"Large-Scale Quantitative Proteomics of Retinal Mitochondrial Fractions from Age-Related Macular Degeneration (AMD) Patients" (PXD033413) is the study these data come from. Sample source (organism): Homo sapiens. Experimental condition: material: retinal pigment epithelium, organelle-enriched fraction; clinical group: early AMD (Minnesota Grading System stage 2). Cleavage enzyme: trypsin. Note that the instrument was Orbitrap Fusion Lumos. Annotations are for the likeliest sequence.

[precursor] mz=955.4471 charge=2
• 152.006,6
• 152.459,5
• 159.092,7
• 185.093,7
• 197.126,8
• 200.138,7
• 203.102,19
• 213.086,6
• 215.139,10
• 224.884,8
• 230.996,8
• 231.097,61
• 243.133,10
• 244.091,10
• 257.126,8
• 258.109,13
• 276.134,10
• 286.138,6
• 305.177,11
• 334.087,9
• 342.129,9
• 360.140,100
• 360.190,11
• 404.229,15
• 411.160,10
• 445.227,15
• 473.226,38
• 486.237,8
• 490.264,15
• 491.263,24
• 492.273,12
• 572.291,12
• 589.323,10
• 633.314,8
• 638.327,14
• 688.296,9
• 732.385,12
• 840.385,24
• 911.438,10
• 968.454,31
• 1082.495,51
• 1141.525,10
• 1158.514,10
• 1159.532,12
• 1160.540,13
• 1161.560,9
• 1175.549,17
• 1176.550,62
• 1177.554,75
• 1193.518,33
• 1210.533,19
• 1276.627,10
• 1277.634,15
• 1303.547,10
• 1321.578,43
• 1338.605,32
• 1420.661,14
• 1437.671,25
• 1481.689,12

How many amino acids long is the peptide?
The peptide has 17 residues.

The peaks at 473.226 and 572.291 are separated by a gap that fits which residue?
Between the peaks lies a gap of 99.065, matching valine (V), for which the residue mass is 99.068.

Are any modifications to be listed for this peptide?
No modifications to list.

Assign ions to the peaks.
m/z 404.229: y3
m/z 491.263: y4
m/z 638.327: y5
m/z 840.385: y7
m/z 911.438: y8
m/z 968.454: y9
m/z 1082.495: y10
m/z 1210.533: y11
m/z 1338.605: y12
m/z 1437.671: y13
m/z 231.097: b2
m/z 360.140: b3
m/z 473.226: b4
m/z 572.291: b5
m/z 200.138: y2-18
m/z 1193.518: y11-17
m/z 1321.578: y12-17
m/z 1420.661: y13-17
m/z 213.086: b2-18
m/z 342.129: b3-18
m/z 203.102: a2
m/z 445.227: a4
m/z 215.139: internal-EI-28
m/z 243.133: internal-EI
m/z 257.126: internal-QQ
m/z 159.092: immonium W

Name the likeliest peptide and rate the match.
TEEIVQQNGASDFSWAK
How sure: 0.99

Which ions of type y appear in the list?
y3, y4, y5, y7, y8, y9, y10, y11, y12 and y13.

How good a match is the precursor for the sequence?
The computed m/z is 955.4500; the error is therefore -3.0 ppm.

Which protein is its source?
Probable D-lactate dehydrogenase, mitochondrial (LDHD, Q86WU2), residues 342 to 358.

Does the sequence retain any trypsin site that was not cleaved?
Missed sites: 0.